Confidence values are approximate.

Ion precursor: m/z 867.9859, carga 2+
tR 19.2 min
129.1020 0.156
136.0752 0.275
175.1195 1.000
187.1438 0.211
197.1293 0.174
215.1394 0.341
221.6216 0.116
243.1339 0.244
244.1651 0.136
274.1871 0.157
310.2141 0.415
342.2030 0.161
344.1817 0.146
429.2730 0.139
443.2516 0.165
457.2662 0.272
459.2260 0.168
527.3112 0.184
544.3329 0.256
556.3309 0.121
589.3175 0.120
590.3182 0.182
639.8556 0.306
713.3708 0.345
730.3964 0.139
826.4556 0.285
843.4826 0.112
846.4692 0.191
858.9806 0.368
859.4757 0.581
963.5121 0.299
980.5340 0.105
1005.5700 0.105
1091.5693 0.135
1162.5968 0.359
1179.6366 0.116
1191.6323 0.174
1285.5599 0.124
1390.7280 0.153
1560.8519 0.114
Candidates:
1. LTLEVAQHLGENRVR - high, 99%
Matched intensity: 86%
Bond coverage: 9 of 14
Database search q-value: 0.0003
From protein: ATP synthase subunit beta (atpD, A0A0K2G7Z8)
Neutral mass: 1733.957 Da
Order taken from the database: L1-T2, L3-E4, A6-Q7, G10-E11, N12-R13
Fragment annotation: y(1) at 175.1195; precursor-NH3++ at 859.4757; b(3)-H2O at 310.2141; precursor-H2O++ at 858.9806; y(10)-NH3 at 1162.5968; y(6)-NH3 at 713.3708; b(2) at 215.1394; y(11)++ at 639.8556; y(8)-NH3 at 963.5121; y(7)-NH3 at 826.4556; b(4) at 457.2662; y(4) at 544.3329; internal-LE at 243.1339; a(2) at 187.1438; y(4)-NH3 at 527.3112; y(10)++ at 590.3182; b(2)-H2O at 197.1293; b(11) at 1191.6323; internal-TLEV at 443.2516; internal-LEV at 342.2030; y(2) at 274.1871; y(12)-NH3 at 1390.7280; internal-TLE at 344.1817; a(4) at 429.2730; y(6) at 730.3964; y(9)-NH3 at 1091.5693; b(5) at 556.3309; y(10) at 1179.6366; b(14) at 1560.8519; y(7) at 843.4826; y(8) at 980.5340; b(9) at 1005.5700

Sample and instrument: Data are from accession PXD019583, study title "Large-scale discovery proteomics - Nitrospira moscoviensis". The sample originates from Nitrospira moscoviensis. Experimental condition: strain: M-1; genome: NZ_CP011801.1; material: cells; medium: NOB mineral salts medium with nitrite; setting: membrane bioreactor, steady state; extract: membrane protein fraction (DDM solubilised). The digesting enzyme was trypsin. Data were collected on Q Exactive.